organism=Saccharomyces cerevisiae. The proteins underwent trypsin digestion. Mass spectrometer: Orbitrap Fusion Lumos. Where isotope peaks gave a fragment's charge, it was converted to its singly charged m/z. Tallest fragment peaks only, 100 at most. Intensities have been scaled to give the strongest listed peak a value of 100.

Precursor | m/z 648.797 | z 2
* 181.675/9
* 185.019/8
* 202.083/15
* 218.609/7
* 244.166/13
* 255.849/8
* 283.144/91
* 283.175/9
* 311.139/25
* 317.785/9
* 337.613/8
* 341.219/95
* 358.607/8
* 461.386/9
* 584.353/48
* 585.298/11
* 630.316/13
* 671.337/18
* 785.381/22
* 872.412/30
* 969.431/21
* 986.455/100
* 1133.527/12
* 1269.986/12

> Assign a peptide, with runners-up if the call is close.
YFNSNSNEPPK
Confidence: secure, 99%
Close rivals: none found

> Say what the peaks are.
202.083 [internal-NS], 244.166 [y2], 283.144 [a2], 311.139 [b2], 341.219 [y3], 671.337 [y6], 785.381 [y7], 872.412 [y8], 969.431 [y9-NH3], 986.455 [y9], 1133.527 [y10]